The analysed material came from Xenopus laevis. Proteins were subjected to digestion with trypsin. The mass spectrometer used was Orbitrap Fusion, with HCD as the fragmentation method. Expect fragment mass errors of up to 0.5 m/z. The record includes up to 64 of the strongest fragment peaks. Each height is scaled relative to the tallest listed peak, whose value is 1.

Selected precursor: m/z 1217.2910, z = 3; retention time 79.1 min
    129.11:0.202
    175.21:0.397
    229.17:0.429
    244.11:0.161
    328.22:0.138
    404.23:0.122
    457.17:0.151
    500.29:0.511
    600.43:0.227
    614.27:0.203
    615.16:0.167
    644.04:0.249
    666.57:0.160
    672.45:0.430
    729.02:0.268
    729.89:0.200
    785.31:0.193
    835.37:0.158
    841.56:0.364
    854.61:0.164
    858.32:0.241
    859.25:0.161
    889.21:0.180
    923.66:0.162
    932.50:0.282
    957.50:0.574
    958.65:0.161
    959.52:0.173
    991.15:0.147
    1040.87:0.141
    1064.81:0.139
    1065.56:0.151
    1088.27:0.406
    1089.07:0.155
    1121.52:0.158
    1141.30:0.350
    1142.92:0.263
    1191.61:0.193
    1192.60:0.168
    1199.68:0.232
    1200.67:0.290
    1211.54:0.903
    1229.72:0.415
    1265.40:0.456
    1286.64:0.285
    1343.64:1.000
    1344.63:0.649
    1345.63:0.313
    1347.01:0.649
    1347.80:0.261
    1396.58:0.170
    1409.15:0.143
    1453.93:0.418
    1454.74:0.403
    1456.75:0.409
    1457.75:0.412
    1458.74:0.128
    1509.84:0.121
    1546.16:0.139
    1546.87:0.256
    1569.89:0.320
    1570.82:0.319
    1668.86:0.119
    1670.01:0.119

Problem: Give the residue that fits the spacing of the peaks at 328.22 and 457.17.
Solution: The observed gap, 128.95, agrees with the residue mass of glutamate (E), 129.04.

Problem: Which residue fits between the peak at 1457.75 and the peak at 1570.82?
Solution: Taking the difference yields 113.07, in agreement with leucine or isoleucine (L/I), residue mass 113.08.

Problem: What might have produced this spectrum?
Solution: VEVETGKDVYAGTMNSISVVLIGSGGESQKNPLDR [90%]

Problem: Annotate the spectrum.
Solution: 175.21 y1, 229.17 b2, 328.22 b3, 457.17 b4, 500.29 y4, 614.27 y5, 835.37 y16²⁺, 841.56 b16²⁺, 858.32 b8, 859.25 b8 iso1, 932.50 b18-H2O²⁺, 957.50 y8 or b9, 991.15 b19²⁺, 1040.87 b20²⁺, 1065.56 y31³⁺, 1088.27 b21-H2O²⁺, 1141.30 y33³⁺, 1191.61 b11, 1192.60 b11 iso1, 1200.67 y11, 1211.54 precursor-H2O³⁺, 1265.40 y25²⁺, 1344.63 y13, 1345.63 y13 iso1, 1347.01 y26²⁺ or b27²⁺, 1396.58 y27²⁺, 1457.75 y14, 1458.74 y14 iso1, 1546.87 y30²⁺, 1570.82 y15

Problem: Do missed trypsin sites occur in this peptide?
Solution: 2: after K7 and K30.

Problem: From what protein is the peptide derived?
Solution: Arachidonate 12-lipoxygenase, 12R type S homeolog (alox12b.S, Q5FWK8), residues 6 to 40 (other genes whose proteins hold it: 1).

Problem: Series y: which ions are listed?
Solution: y1, y4, y5, y11, y13, y14, y15, y16, y25, y27, y30, y31 and y33.